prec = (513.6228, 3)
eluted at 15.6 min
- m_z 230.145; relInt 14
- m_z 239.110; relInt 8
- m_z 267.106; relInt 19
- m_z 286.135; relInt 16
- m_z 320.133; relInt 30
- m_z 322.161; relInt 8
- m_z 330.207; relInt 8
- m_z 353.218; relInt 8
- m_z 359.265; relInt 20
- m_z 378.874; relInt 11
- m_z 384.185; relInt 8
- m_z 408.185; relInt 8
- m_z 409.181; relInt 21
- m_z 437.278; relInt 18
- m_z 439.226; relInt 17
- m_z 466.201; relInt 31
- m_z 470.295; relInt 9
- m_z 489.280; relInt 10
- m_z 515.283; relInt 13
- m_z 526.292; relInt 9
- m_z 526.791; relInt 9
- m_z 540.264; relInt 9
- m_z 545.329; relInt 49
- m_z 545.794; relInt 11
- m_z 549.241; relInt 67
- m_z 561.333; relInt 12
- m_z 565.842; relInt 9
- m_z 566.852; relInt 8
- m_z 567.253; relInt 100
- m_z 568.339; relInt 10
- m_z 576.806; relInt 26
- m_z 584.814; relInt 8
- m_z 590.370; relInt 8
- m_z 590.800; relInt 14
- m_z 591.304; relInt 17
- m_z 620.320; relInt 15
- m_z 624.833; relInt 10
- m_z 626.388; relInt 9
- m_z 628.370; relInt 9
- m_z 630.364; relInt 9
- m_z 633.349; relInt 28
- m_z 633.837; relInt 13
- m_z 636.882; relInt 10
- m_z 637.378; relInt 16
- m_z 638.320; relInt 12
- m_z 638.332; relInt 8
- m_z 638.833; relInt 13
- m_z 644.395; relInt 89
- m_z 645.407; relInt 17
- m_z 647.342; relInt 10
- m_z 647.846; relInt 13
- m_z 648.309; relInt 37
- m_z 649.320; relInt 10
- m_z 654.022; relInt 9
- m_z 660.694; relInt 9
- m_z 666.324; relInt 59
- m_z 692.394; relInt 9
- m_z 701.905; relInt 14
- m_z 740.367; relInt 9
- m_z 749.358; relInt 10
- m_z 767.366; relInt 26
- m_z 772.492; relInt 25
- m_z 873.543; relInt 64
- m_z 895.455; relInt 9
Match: HEAAGTVTKVGELVK
Posterior probability: 99%
Modified residues: none
Calculated monoisotopic mass: 1537.8464 Da
Precursor error: +0.1 ppm
Explained intensity: 70%
Backbone bonds with an ion: 10 of 14
Peak annotations: 359.27 y3; 545.33 y5; 644.40 y6; 772.49 y7; 873.54 y8; 437.28 y8^2+; 565.84 y11^2+; 636.88 y13^2+; 267.11 b2; 409.18 b4; 466.20 b5; 567.25 b6; 666.32 b7; 767.37 b8; 384.19 b8^2+; 895.46 b9; 590.80 b12^2+; 647.34 b13^2+; 470.30 y4-18; 626.39 y6-18; 628.37 y13-17^2+; 692.39 y14-18^2+; 320.13 b3-18; 549.24 b6-18; 648.31 b7-18; 749.36 b8-18; 439.23 b9-18^2+; 638.33 b13-18^2+; 638.83 b13-17^2+; 239.11 a2; 638.32 a7; 591.30 b12^2+ iso1; 647.85 b13^2+ iso1

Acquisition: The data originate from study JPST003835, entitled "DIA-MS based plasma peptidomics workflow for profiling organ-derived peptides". The sample under study is from Mus musculus. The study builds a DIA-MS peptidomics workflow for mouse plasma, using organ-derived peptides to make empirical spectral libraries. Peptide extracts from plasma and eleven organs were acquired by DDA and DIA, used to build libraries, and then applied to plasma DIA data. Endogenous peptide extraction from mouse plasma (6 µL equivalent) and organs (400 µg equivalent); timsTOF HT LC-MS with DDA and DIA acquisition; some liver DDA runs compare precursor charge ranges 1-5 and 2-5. Recorded for this sample: material: kidney; extract: endogenous peptide extract. Measurement was carried out with no protease digestion. These spectra were measured on timsTOF HT.